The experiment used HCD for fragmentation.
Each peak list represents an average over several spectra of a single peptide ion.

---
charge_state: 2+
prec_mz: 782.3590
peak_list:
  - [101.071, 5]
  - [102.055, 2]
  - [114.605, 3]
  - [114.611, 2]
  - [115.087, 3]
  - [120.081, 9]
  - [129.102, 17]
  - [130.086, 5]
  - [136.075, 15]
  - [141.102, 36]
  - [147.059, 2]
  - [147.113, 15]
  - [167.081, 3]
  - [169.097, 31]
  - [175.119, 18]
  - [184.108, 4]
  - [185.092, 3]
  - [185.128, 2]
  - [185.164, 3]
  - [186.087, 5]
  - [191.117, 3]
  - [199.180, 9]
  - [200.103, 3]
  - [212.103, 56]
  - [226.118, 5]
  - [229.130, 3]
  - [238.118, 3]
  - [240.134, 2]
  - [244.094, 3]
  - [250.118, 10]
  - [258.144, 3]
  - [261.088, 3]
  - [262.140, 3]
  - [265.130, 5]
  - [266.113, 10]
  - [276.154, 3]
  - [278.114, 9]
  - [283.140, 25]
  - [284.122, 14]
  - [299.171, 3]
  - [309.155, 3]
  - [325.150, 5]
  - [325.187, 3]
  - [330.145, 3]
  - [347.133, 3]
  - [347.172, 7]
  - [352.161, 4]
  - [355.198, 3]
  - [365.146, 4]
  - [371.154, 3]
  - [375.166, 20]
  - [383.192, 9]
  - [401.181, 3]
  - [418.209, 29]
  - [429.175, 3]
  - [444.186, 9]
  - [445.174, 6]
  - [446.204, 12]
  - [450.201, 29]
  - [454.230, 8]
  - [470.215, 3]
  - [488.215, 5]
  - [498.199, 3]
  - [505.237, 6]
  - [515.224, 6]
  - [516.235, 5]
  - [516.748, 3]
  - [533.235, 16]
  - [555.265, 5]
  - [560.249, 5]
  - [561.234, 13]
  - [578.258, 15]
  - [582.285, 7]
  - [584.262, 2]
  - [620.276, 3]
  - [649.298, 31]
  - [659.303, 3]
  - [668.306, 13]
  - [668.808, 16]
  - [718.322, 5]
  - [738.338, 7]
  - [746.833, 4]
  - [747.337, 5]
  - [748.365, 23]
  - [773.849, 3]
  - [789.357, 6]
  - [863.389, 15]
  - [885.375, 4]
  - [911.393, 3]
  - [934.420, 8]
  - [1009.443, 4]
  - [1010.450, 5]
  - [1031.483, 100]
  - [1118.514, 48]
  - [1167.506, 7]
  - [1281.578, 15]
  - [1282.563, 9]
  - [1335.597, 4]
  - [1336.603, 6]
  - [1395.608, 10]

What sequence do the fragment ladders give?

The precursor ion (m/z 782.3590, charge 2+) has a neutral mass of 1562.703 Da.

y series, C-terminal end first, starting from the mass of water plus a proton (19.018):
y1 147.113: +128.095 = K
y2 276.154: +129.041 = E
y? 450.201: +174.047 = a gap that could be A + C, or S + S
y? 578.258: +128.057 = Q
y? 649.298: +71.040 = A
y? 748.365: +99.067 = V
y? 863.389: +115.024 = D
y? 934.420: +71.031 = A
y? 1031.483: +97.063 = P
y? 1118.514: +87.031 = S
y? 1281.578: +163.064 = Y
y? 1395.608: +114.030 = N
Whole peptide (MH+) minus the last y ion: 168.10 = a gap that could be A + P

Starting from a proton (1.007), the b series reads from the N-terminus:
b2 169.097: +168.090 = a gap that could be A + P
b3 283.140: +114.043 = N
b4 446.204: +163.064 = Y
b5 533.235: +87.031 = S

Partial sequence: [gap 168.090]NYSPADVAQ[gap 174.047]EK.

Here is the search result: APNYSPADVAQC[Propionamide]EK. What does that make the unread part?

168.090 = AP (calculated 168.090)
174.047 = C[Propionamide] (calculated 174.046)
The peptide's calculated mass is 1562.704 Da.

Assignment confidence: confident
Annotation: 147.113 (y1); 276.154 (y2); 450.201 (y3); 578.258 (y4); 649.298 (y5); 748.365 (y6); 863.389 (y7); 934.420 (y8); 1031.483 (y9); 1118.514 (y10); 1281.578 (y11); 1395.608 (y12); 746.833 (y13^2); 169.097 (b2); 283.140 (b3); 446.204 (b4); 533.235 (b5); 129.102 (y1-H2O); 130.086 (y1-NH3); 258.144 (y2-H2O); 560.249 (y4-H2O); 561.234 (y4-NH3); 265.130 (b3-H2O); 266.113 (b3-NH3); 429.175 (b4-NH3); 515.224 (b5-H2O); 141.102 (a2); 418.209 (a4); 505.237 (a5); 773.849 (parent-NH3^2); 167.081 (internal SP-H2O); 184.108 (internal PN-CO); 185.092 (internal SP); 200.103 (internal AQ); 212.103 (internal PN); 250.118 (internal NY-CO); 278.114 (internal NY); 284.122 (internal PAD); 299.171 (internal VAQ); 347.133 (internal NYS-H2O); 365.146 (internal NYS); 371.154 (internal SPAD); 375.166 (internal PNY); 383.192 (internal PADV); 454.230 (internal PADVA); 582.285 (internal PADVAQ); 101.071 (imm. Q); 102.055 (imm. E); 136.075 (imm. Y); 747.337 (y13^2 isotope); 1282.563 (y11 isotope)